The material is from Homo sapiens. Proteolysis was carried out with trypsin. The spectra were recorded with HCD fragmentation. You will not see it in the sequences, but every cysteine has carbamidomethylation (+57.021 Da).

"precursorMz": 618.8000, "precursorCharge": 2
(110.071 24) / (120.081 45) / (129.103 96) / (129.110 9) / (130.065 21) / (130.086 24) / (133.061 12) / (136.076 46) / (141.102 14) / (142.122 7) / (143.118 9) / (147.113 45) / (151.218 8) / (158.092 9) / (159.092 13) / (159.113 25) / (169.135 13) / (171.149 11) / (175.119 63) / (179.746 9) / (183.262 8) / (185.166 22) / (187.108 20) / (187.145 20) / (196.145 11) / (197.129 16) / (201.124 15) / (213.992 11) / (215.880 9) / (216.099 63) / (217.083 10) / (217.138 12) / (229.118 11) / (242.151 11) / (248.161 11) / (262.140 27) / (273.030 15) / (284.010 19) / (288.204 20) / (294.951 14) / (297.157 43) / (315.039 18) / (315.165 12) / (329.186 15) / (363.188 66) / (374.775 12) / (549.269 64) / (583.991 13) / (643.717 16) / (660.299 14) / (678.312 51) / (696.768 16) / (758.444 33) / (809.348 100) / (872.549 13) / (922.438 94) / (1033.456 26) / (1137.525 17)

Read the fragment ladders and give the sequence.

The precursor at m/z 618.8000 with charge 2+ has a neutral mass of 1235.585 Da.

Here is the y series, read from the C-terminus and starting from water plus a proton (19.018):
y1 147.113: +128.095 = K
y2 262.140: +115.027 = possibly D
y3 363.188: +101.048 = T
y4 549.269: +186.081 = W
y5 678.312: +129.043 = E
y6 809.348: +131.036 = M
y7 922.438: +113.090 = L/I
y9 1137.525: +215.087 = a gap that fits N + T, or Q + S (order open)
Mass difference, last y ion to MH+: 99.07 = V

From a start of one proton (1.007), the b ions read from the N-terminal end:
b2 187.108: +186.101 = a gap that fits S + V (order open)
b3 315.165: +128.057 = Q

Between the cleavages of b 187.108 and y 1137.525, by the precursor mass: 87.03 = S

What the steps support is VSQLMEWT<115.027>K; they leave the rest open. Mass does not tell L from I, so L stands for either.

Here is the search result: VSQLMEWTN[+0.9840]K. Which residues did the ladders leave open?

115.027 = N[+0.9840] (calculated 115.027)
The whole peptide comes to 1235.586 Da, against 1235.585 measured.

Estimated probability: 99%
Peaks accounted for: {"y1": 147.113, "y2": 262.140, "y3": 363.188, "y4": 549.269, "y5": 678.312, "y6": 809.348, "y7": 922.438, "y9": 1137.525, "b2": 187.108, "b3": 315.165, "y1-H2O": 129.103, "y1-NH3": 130.086, "y5-H2O": 660.299, "y8-NH3": 1033.456, "b3-H2O": 297.157, "a2": 159.113, "int. SQ": 216.099, "int. TN[+0.9840]": 217.083, "int. QL": 242.151, "W immonium": 159.092}